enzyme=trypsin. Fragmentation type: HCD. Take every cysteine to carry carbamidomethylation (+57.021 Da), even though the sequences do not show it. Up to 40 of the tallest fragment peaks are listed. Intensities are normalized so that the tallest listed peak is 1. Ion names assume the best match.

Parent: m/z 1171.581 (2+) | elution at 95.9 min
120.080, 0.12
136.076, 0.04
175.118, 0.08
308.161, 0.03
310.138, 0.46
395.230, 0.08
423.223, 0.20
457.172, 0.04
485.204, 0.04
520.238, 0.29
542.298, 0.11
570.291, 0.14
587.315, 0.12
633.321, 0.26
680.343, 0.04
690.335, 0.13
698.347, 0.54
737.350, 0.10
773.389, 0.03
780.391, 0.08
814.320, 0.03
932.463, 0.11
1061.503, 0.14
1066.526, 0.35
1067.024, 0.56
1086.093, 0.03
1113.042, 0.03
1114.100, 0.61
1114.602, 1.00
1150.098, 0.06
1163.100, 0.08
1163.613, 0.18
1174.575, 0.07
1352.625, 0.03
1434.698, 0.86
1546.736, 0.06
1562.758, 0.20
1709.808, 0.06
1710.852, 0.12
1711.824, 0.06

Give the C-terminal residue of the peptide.
Arginine, R.

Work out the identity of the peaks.
immonium F (120.080), immonium Y (136.076), y1+ (175.118), b3+ (308.161), int(PPD) (310.138), int(PPDL) (423.223), b5+ (520.238), int(PPDLF) (570.291), b6+ (633.321), y5+ (690.335), int(PPDLFQ) (698.347), b7+ (780.391), y7+ (932.463), y8+ (1061.503), y17++ (1066.526), y17++ 13C (1067.024), y9+ (1174.575), y11+ (1434.698), y12+ (1562.758), y13+ (1709.808)

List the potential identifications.
1. (-17.03)-QVPPDLFQPYIEEICQNLR, 0.90

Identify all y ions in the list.
y1, y5, y7, y8, y9, y11, y12, y13 and y17.

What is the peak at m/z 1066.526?
m/z 1066.526 represents y17++, namely the last 17 residues (PPDLFQPYIEEICQNLR), charge 2+.

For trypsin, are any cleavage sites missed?
It has none.